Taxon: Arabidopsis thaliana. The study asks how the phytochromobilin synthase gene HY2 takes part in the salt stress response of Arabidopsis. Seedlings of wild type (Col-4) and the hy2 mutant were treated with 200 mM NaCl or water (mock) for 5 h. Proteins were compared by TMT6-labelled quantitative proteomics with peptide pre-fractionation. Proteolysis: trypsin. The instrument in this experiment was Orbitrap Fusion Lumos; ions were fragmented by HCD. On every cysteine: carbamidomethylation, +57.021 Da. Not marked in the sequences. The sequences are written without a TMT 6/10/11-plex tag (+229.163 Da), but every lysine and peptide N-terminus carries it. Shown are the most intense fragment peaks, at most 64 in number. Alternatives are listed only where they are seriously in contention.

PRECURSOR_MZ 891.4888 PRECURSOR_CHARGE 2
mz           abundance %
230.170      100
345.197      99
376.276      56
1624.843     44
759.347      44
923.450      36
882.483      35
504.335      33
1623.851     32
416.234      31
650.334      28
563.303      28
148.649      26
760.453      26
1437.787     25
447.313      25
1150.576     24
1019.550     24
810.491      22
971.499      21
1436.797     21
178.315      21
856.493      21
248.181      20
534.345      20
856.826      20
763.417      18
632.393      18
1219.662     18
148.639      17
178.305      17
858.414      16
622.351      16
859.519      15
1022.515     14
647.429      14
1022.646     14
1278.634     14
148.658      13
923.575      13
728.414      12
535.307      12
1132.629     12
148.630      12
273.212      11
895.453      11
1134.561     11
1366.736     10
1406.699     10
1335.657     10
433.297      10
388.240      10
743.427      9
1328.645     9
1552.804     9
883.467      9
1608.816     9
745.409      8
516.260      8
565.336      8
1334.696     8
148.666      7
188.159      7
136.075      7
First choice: DAFSLCVQQGAK
Estimated confidence: almost certain, 99%
Calculated monoisotopic mass: 1780.9548 Da | Precursor error: +4.7 ppm | Intensity explained: 55% | Cleavages seen: 11 of 11 | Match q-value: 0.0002
Peak assignments: 230.170 is whole tag, 345.197 is b1, 376.276 is y1, 388.240 is a2, 416.234 is b2, 447.313 is y2, 504.335 is y3, 535.307 is a3, 563.303 is b3, 632.393 is y4, 650.334 is b4, 743.427 is y5-NH3, 745.409 is b5-H2O, 760.453 is y5, 763.417 is b5, 859.519 is y6, 882.483 is parent-H2O^2+, 895.453 is a6, 923.450 is b6, 1019.550 is y7, 1022.515 is b7, 1132.629 is y8, 1150.576 is b8, 1219.662 is y9, 1278.634 is b9, 1335.657 is b10, 1366.736 is y10, 1406.699 is b11